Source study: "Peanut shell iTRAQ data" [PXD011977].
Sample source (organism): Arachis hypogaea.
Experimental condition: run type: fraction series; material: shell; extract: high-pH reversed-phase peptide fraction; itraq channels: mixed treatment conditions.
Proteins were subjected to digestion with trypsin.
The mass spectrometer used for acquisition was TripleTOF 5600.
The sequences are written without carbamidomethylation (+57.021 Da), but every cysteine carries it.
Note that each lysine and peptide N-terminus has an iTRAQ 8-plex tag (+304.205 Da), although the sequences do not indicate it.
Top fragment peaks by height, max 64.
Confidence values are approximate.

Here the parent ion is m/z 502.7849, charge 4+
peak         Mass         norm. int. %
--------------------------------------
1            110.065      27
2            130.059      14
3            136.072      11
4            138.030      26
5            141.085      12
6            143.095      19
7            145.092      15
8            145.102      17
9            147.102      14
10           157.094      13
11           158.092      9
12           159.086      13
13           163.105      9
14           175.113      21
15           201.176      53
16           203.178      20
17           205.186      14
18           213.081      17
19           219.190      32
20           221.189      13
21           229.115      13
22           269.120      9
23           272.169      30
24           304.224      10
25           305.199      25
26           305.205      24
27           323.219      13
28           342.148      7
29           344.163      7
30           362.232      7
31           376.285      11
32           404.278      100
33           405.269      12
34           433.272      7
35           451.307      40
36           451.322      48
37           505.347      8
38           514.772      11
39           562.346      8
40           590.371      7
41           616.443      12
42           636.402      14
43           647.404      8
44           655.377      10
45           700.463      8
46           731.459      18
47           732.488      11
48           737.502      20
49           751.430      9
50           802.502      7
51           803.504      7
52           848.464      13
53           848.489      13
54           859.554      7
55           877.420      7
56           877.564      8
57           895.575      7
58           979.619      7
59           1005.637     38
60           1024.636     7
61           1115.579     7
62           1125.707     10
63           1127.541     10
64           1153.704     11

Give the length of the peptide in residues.
Residue count: 14.

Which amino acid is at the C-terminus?
Lysine, K.

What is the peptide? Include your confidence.
VVIDAATADPDGQK
ID confidence: confident, 99%

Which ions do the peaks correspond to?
{"404.278": "b1", "451.322": "y1", "731.459": "b4", "636.402": "y3", "848.489": "y5", "616.443": "b3", "376.285": "a1", "751.430": "y4", "562.346": "y2-NH3", "802.502": "b5"}

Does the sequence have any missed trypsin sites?
No missed cleavages.

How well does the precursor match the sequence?
Error +0.3 ppm vs. calculated m/z 502.7847.

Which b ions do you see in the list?
b1, b3, b4 and b5.

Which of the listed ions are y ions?
y1, y3, y4 and y5.